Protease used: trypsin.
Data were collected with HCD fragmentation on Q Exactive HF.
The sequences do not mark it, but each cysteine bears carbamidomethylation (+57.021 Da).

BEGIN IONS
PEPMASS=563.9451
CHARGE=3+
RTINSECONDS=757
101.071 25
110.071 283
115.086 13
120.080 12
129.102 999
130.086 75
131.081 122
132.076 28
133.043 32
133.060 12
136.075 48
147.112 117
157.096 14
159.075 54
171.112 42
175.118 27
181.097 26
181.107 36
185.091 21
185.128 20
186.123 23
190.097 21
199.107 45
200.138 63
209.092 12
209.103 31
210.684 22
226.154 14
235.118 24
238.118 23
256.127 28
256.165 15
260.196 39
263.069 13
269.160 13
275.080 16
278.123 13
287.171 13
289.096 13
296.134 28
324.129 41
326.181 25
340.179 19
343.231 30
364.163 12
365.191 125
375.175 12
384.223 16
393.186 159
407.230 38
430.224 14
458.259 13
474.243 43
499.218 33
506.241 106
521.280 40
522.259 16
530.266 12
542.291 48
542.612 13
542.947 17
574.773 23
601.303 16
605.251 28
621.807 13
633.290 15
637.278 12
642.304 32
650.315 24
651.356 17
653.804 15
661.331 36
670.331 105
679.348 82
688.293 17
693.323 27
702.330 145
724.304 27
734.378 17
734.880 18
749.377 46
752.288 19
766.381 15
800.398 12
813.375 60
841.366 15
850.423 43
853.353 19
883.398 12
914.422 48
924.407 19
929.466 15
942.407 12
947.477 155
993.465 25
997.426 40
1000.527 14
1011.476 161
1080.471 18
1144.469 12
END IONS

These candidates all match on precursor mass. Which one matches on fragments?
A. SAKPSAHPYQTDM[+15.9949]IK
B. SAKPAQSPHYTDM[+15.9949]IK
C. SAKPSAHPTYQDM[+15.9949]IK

Candidate C: SAKPSAHPTYQDM[+15.9949]IK.

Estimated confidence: 0.99
Interpreted peaks: 147.11: y(1) | 260.20: y(2) | 407.23: y(3) | 522.26: y(4) | 650.32: y(5) | 813.38: y(6) | 914.42: y(7) | 1011.48: y(8) | 506.24: y(8)++ | 574.77: y(9)++ | 653.80: y(11)++ | 702.33: y(12)++ | 766.38: y(13)++ | 159.08: b(2) | 287.17: b(3) | 384.22: b(4) | 542.29: b(6) | 679.35: b(7) | 340.18: b(7)++ | 642.30: b(12)++ | 129.10: y(1)-H2O | 130.09: y(1)-NH3 | 343.23: y(3)-CH4SO | 458.26: y(4)-CH4SO | 633.29: y(5)-NH3 | 749.38: y(6)-CH4SO | 850.42: y(7)-CH4SO | 947.48: y(8)-CH4SO | 993.47: y(8)-H2O | 474.24: y(8)-CH4SO++ | 621.81: y(11)-CH4SO++ | 670.33: y(12)-CH4SO++ | 693.32: y(12)-H2O++ | 734.38: y(13)-CH4SO++ | 269.16: b(3)-H2O | 661.33: b(7)-H2O | 430.22: b(9)-H2O++ | 131.08: a(2) | 651.36: a(7) | 542.61: prec-CH4SO+++ | 238.12: internal PSA-H2O | 256.13: internal PSA | 278.12: internal SAH-H2O | 296.13: internal SAH | 393.19: internal PSAH | 605.25: internal PTYQD | 752.29: internal PTYQDM[+15.9949] | 101.07: imm. Q | 110.07: imm. H | 136.08: imm. Y | 542.95: prec-CH4SO+++ isotope | 734.88: y(13)-CH4SO++ isotope